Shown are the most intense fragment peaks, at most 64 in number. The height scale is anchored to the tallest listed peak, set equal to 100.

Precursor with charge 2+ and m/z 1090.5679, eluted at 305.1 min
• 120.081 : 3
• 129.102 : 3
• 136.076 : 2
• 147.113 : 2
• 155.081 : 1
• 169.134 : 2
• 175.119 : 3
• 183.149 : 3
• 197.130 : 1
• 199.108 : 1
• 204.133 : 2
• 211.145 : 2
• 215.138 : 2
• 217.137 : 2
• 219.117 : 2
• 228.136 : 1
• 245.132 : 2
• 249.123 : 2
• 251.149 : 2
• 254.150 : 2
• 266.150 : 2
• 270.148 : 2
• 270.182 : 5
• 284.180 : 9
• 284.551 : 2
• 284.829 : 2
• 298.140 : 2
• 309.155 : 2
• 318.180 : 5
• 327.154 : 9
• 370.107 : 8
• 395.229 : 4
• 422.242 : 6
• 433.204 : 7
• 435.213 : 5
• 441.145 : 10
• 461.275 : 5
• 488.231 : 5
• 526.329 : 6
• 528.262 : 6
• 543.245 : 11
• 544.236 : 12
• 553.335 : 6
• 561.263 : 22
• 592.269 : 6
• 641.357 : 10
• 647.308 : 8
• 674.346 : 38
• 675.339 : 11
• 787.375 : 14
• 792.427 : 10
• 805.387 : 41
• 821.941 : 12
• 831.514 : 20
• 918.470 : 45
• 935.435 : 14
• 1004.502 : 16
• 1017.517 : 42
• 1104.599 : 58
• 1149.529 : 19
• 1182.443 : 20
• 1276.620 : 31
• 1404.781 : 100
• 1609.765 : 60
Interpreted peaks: no assignments
Leading candidate: not identified
Measured neutral mass: 2179.121 Da

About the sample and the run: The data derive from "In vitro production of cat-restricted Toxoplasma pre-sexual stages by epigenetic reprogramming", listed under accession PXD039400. Species in the dataset: Homo sapiens and Toxoplasma gondii RH. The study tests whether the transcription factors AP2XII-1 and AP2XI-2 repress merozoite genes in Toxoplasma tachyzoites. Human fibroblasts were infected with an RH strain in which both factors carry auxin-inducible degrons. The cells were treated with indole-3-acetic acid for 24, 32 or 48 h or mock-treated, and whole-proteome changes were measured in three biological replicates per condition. The sample: strain: RH AP2XII-1 mAID / AP2XI-2 mAID; material: infected human foreskin fibroblast cells; genotype: AP2XII-1 and AP2XI-2 conditional double knockdown (auxin-inducible degron); treatment: indole-3-acetic acid (AP2 depletion); time: 48 h; medium: DMEM with 10% fetal bovine serum. The proteins had been digested by trypsin. What were the spectra measured on? Q Exactive HF.